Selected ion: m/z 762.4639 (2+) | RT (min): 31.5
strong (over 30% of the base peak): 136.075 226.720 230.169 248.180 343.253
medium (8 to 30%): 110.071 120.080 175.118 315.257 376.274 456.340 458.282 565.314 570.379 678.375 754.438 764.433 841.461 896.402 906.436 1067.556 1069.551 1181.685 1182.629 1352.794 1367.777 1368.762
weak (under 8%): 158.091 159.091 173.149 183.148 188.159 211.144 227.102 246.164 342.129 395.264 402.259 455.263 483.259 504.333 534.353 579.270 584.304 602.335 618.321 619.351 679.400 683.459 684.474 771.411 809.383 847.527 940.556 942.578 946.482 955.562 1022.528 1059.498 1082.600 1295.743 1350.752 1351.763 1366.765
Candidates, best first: {"[TMT6plex]-LNLINSTYK[TMT6plex]": "weak, 50%", "[TMT6plex]-LLNLYGSSAK[TMT6plex]": "very weak, 15%", "another sequence or form": "very weak, 35%"}
More than one peptide fits the precursor and some of the fragments.
Peaks accounted for, assuming the first: [(136.075, "imm Y"), (230.169, "intact tag"), (315.257, "a1"), (343.253, "b1"), (376.274, "y1"), (455.263, "int. NLIN"), (570.379, "b3"), (683.459, "b4"), (841.461, "y5")]

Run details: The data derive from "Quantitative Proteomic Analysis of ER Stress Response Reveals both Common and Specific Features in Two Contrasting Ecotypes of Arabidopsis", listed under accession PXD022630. The sample analysed here came from Arabidopsis thaliana. Conditions of this sample: material: whole seedlings. The proteins underwent trypsin digestion. The spectra come from Q Exactive, and fragmentation was by HCD.